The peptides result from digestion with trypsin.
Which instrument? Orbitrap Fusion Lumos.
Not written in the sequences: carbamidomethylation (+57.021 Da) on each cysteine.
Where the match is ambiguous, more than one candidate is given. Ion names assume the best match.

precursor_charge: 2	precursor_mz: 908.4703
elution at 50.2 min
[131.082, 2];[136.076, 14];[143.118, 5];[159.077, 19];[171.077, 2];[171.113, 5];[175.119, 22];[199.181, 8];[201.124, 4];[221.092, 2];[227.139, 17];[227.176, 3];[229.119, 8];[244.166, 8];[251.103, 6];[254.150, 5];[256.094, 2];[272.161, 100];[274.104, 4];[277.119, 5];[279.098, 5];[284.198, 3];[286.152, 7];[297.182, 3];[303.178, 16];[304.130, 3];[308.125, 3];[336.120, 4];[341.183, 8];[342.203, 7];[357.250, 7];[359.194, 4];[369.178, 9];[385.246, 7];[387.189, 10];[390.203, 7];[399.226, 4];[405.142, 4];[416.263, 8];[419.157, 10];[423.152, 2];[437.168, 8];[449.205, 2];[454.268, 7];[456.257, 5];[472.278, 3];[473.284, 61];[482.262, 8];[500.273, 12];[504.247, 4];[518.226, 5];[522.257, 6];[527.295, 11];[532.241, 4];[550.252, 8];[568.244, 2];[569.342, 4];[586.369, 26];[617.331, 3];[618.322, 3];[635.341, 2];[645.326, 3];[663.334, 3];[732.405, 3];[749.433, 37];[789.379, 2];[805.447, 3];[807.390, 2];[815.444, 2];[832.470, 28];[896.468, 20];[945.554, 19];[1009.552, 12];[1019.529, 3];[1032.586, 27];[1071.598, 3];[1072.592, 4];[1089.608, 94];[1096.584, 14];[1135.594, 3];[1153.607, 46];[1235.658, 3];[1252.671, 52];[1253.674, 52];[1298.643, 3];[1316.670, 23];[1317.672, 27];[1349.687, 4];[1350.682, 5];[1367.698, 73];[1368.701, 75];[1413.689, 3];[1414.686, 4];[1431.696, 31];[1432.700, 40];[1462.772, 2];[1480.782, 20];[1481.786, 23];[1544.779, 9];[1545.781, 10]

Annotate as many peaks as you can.
y(1) +R = 175.119, y(2) +Q = 303.178, y(3) +L = 416.263, y(4) +G = 473.284, y(5) +L = 586.369, y(6) +Y = 749.433, y(7) +M[Oxidation] = 896.468, y(8) +L = 1009.552, y(9) +S = 1096.584, y(10) +G = 1153.607, y(11) +Y = 1316.670, y(12) +D = 1431.696, y(13) +I = 1544.779, b(2) +TG = 159.077, b(3) +I = 272.161, b(4) +I = 385.246, b(5) +D = 500.273, b(6) +Y = 663.334, b(8) +GS = 807.390, y(2)-NH3 = 286.152, y(4)-NH3 = 456.257, y(5)-NH3 = 569.342, y(6)-NH3 = 732.405, y(7)-CH4SO = 832.470, y(8)-CH4SO = 945.554, y(9)-CH4SO = 1032.586, y(10)-CH4SO = 1089.608, y(10)-H2O = 1135.594, y(11)-CH4SO = 1252.671, y(12)-CH4SO = 1367.698, y(12)-H2O = 1413.689, y(13)-CH4SO = 1480.782, b(3)-H2O = 254.150, b(5)-H2O = 482.262, b(6)-H2O = 645.326, b(8)-H2O = 789.379, a(2) = 131.082, a(3) = 244.166, a(4) = 357.250, a(5) = 472.278, a(6) = 635.341, GI-CO internal = 143.118, GI internal = 171.113, II-CO internal = 199.181, SL internal = 201.124, YG internal = 221.092, II internal = 227.176, ID internal = 229.119, DY-CO internal = 251.103, DY internal = 279.098, GII internal = 284.198, YGS internal = 308.125, DYG internal = 336.120, IID internal = 342.203, GIID internal = 399.226, DYGS internal = 423.152, IDYG internal = 449.205, imm Y = 136.076, y(11)-CH4SO 13C = 1253.674, y(11) 13C = 1317.672, y(12)-CH4SO 13C = 1368.701, y(12)-H2O 13C = 1414.686, y(12) 13C = 1432.700, y(13)-CH4SO 13C = 1481.786, y(13) 13C = 1545.781

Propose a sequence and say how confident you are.
- TGIIDYGSLM[Oxidation]YLGLQR - near certain

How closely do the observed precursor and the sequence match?
Since the calculated m/z is 908.4691, the error works out to +1.3 ppm.